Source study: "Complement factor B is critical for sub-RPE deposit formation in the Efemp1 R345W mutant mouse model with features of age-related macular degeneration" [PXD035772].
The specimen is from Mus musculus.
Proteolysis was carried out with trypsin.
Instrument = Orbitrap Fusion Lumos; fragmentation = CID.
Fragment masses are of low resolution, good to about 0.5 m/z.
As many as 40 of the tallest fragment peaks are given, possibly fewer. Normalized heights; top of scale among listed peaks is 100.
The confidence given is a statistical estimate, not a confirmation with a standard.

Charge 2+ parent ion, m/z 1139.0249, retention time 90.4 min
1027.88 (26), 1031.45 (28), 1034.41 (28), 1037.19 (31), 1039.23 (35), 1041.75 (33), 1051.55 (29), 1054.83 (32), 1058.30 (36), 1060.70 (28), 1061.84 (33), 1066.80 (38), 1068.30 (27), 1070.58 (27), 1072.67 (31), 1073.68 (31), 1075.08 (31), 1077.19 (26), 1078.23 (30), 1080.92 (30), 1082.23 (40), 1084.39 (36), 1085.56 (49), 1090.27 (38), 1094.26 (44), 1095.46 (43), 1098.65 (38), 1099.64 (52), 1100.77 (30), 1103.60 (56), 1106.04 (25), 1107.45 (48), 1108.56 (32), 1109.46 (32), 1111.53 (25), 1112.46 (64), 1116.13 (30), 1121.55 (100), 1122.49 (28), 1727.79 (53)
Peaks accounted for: {"1060.70": "b10"}
Rank 1: (tmt)-AYSPLGGGAGSYC(cam)ASSNADSR
Estimated confidence: possible, 60%
Runners-up: another sequence or form, possible, 40%
Observed mass: 2276.035 Da